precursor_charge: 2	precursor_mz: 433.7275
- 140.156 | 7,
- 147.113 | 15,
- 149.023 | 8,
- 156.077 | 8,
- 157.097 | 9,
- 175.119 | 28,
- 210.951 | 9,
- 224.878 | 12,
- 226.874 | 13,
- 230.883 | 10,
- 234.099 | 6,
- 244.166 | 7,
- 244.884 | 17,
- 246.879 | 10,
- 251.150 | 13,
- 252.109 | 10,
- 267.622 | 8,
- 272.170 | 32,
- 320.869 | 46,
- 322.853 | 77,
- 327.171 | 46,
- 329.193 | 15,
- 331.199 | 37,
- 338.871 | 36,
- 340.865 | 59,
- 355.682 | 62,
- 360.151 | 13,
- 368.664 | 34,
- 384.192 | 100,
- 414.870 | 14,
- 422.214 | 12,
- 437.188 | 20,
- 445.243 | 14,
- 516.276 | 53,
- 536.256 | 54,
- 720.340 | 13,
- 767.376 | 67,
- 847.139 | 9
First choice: VGGHANPSK
Match confidence: 99%
Calculated monoisotopic mass: 865.4406 Da
Intensity explained: 49%
Backbone bonds with an ion: 7 of 8
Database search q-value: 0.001
Order taken from the database: P7-S8
Annotated peaks:
- 140.156 | 7 "none",
- 147.113 | 15 "y1",
- 149.023 | 8 "none",
- 156.077 | 8 "none",
- 157.097 | 9 "b2",
- 175.119 | 28 "none",
- 210.951 | 9 "none",
- 224.878 | 12 "none",
- 226.874 | 13 "none",
- 230.883 | 10 "none",
- 234.099 | 6 "none",
- 244.166 | 7 "none",
- 244.884 | 17 "none",
- 246.879 | 10 "none",
- 251.150 | 13 "none",
- 252.109 | 10 "int. GGH",
- 267.622 | 8 "none",
- 272.170 | 32 "none",
- 320.869 | 46 "none",
- 322.853 | 77 "none",
- 327.171 | 46 "y6++",
- 329.193 | 15 "none",
- 331.199 | 37 "y3",
- 338.871 | 36 "none",
- 340.865 | 59 "none",
- 355.682 | 62 "y7++",
- 360.151 | 13 "none",
- 368.664 | 34 "none",
- 384.192 | 100 "y8++",
- 414.870 | 14 "none",
- 422.214 | 12 "b5",
- 437.188 | 20 "none",
- 445.243 | 14 "y4",
- 516.276 | 53 "y5",
- 536.256 | 54 "b6",
- 720.340 | 13 "b8",
- 767.376 | 67 "y8",
- 847.139 | 9 "none"

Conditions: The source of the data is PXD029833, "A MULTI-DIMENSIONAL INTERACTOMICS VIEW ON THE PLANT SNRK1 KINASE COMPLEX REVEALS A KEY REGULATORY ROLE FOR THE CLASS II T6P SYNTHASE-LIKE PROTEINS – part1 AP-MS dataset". Sample organism: Arabidopsis thaliana. The enzyme used for digestion was trypsin.